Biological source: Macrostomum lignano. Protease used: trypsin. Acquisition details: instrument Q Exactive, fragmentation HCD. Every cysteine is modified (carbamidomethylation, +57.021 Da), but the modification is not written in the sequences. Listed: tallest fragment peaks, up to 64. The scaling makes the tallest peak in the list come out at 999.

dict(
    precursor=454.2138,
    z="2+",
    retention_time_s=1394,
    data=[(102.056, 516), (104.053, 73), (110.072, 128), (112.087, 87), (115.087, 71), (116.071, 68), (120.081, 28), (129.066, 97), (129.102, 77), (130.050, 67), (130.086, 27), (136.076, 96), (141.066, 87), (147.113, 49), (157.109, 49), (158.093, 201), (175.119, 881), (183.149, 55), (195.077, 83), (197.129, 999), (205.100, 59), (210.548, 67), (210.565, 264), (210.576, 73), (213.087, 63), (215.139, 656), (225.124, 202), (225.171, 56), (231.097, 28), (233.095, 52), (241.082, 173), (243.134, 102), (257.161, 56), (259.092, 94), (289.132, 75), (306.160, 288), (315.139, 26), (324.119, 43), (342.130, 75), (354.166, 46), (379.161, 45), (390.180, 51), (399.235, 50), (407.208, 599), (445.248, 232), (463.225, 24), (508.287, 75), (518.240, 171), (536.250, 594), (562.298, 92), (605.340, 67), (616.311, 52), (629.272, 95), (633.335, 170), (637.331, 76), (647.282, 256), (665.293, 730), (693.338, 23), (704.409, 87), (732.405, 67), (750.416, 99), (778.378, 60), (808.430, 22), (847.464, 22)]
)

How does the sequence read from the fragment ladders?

Precursor: m/z 454.2138; charge: 2+; neutral mass: 906.413 Da.

y series, read from the C-terminus, starting from water plus a proton (19.018):
y1 175.119: +156.101 = R
y2 306.160: +131.041 = M
y3 407.208: +101.048 = T
y4 536.250: +129.042 = E
y5 665.293: +129.043 = E
y6 778.378: +113.085 = L/I
From the last y ion to the intact peptide (MH+): 129.04 = E

We match the spectrum to ELEETMR, calculated mass 906.412 Da. The ladders do not distinguish L from I.

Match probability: 99%
Fragment matches:
102.056: a1
104.053: imm(M)
112.087: imm(R-NH3)
157.109: y1-H2O
158.093: y1-NH3
175.119: y1
205.100: internal TM-CO
213.087: internal ET-H2O
215.139: a2
225.124: b2-H2O
231.097: internal ET
233.095: internal TM
241.082: internal EE-H2O
243.134: b2
259.092: internal EE
289.132: y2-NH3
306.160: y2
354.166: b3-H2O
390.180: y3-NH3
407.208: y3
518.240: y4-H2O
536.250: y4
647.282: y5-H2O
665.293: y5
778.378: y6
Likely also present: RLEYAVR (2+, m/z 453.76): b3 399.235, y4 508.287, b4 562.298, b5 633.335, y5 637.331, b6 732.405, y6 750.416